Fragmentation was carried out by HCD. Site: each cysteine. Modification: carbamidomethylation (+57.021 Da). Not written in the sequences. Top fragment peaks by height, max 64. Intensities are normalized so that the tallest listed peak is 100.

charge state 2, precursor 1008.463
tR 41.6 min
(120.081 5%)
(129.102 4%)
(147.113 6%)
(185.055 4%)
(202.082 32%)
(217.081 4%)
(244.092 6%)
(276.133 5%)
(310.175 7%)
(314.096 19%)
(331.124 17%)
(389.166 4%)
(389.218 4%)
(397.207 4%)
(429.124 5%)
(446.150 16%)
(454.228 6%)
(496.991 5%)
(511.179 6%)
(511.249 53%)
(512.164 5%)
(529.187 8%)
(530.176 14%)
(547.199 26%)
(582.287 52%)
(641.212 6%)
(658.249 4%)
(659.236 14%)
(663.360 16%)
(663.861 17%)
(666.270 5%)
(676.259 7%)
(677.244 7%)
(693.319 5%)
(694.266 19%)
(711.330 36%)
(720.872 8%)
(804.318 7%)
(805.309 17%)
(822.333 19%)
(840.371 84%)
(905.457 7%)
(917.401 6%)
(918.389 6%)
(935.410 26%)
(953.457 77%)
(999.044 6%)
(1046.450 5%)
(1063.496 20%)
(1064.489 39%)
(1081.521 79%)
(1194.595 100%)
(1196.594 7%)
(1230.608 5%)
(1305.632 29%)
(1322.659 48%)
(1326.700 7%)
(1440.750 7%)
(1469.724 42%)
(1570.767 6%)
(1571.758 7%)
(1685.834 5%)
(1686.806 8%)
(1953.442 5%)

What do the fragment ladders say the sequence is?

Taking the precursor at m/z 1008.463 with its charge of 2+, we get a neutral mass of 2014.911 Da.

Stepping through the y ions from the C-terminus, beginning from water plus a proton (19.018):
y1 147.113: +128.095 = K
y2 310.175: +163.062 = Y
y3 397.207: +87.032 = S
y4 454.228: +57.021 = G
y5 511.249: +57.021 = G
y6 582.287: +71.038 = A
y7 711.330: +129.043 = E
y8 840.371: +129.041 = E
y9 953.457: +113.086 = L/I
y10 1081.521: +128.064 = Q
y11 1194.595: +113.074 = L/I
y12 1322.659: +128.064 = Q
y13 1469.724: +147.065 = F
y14 1570.767: +101.043 = T
From the last y ion to the intact peptide (MH+): 445.15 = a gap of unknown composition

Reading from the N-terminal end, the b series starts at a proton (1.007):
b2 202.082: +201.075 = perhaps N + S (order unknown)
b3 331.124: +129.042 = E
b4 446.150: +115.026 = D
b5 547.199: +101.049 = T
b6 694.266: +147.067 = F
b7 822.333: +128.067 = Q
b8 935.410: +113.077 = L/I

The steps fix <gap 201.075>EDTFQLQLEEAGGSYK, where a mass stands for residues that they leave open. Any L could be I.

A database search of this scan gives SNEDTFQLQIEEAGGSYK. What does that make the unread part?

201.075: SN, 201.075 by calculation
Peptide mass: 2014.912 Da (calculated).

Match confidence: 99%
Peak labels: y11 at 1194.60; y8 at 840.37; y10 at 1081.52; y9 at 953.46; y5 at 511.25; y6 at 582.29; y12 at 1322.66; y13 at 1469.72; y10-NH3 at 1064.49; y7 at 711.33; b2 at 202.08; y12-NH3 at 1305.63; b8 at 935.41; b5 at 547.20; y10-H2O at 1063.50; b3-NH3 at 314.10; b6 at 694.27; b7 at 822.33; b3 at 331.12; b4 at 446.15; b5-NH3 at 530.18; b5-H2O at 529.19; y14 iso1 at 1571.76; b6-NH3 at 677.24; y2 at 310.18; b7-H2O at 804.32; b6-H2O at 676.26; b8-NH3 at 918.39; y4 at 454.23; y14 at 1570.77; y1 at 147.11; b8-H2O at 917.40; int. NE at 244.09; b9-NH3 at 1046.45; int. FQ at 276.13; y7-H2O at 693.32; a6 at 666.27; imm F at 120.08; b4-NH3 at 429.12; y3 at 397.21; int. FQL at 389.22; b2-NH3 at 185.06; int. DT at 217.08; y1-H2O at 129.10